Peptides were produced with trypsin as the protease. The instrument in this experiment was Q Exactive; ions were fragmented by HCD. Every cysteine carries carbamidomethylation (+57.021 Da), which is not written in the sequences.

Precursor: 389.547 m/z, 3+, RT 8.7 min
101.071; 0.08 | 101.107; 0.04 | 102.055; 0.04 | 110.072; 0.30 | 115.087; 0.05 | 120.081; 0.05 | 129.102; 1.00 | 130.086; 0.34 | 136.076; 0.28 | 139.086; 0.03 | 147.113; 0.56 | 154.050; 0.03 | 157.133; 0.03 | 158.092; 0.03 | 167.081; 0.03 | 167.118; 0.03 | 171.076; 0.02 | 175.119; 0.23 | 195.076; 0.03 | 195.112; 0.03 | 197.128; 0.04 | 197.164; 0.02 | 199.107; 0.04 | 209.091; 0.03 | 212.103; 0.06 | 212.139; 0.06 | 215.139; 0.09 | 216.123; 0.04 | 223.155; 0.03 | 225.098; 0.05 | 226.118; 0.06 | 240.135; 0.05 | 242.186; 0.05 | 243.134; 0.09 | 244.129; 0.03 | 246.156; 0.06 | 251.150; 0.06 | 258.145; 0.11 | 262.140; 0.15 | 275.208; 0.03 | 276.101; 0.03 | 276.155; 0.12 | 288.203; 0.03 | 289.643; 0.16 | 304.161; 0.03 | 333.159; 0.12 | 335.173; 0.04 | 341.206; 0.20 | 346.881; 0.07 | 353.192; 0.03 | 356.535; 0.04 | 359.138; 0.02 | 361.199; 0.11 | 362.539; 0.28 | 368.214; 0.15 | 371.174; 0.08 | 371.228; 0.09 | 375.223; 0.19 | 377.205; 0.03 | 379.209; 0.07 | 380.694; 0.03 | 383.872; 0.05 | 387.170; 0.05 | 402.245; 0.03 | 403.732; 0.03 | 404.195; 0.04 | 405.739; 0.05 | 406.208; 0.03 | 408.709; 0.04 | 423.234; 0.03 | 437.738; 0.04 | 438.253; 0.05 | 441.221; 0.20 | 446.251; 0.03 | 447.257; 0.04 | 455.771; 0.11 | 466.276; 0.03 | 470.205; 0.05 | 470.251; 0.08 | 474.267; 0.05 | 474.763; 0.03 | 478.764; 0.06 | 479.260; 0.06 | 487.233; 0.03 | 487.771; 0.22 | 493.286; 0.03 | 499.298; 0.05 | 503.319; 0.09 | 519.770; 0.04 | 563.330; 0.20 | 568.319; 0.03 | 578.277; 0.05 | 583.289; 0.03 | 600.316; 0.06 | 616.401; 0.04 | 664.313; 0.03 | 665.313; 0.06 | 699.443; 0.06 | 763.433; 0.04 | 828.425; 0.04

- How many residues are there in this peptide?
  Number of residues: 9.

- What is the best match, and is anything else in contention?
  {"KM(ox)QM(ox)LKLDK": "almost certain, 99%"}

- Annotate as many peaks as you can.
  147.113 y1 +K | 262.140 y2 +D | 375.223 y3 +L | 503.319 y4 +K | 616.401 y5 +L | 763.433 y6 +M(ox) | 446.251 y7++ +Q | 519.770 y8++ +M(ox) | 404.195 b3 +KM(ox)Q | 664.313 b5 +M(ox)L | 129.102 y1-H2O | 130.086 y1-NH3 | 244.129 y2-H2O | 699.443 y6-CH4SO | 437.738 y7-NH3++ | 487.771 y8-CH4SO++ | 212.139 b2-CH4SO | 387.170 b3-NH3 | 487.233 b4-CH4SO | 600.316 b5-CH4SO | 101.107 a1 | 368.214 p-CH4SO+++ | 383.872 p-NH3+++ | 101.071 imm. Q

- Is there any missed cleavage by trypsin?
  Missed cleavages: 2; C-terminal to K1 and K6.

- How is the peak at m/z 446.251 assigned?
  Ion: y7++. m/z: 446.251. Corresponds to the last 7 residues (QMLKLDK), charge 2+.

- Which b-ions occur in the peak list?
  b3 and b5.

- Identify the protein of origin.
  Tropomyosin beta chain (TPM2, P07951), residues 7 to 15 (shared; other genes: 3).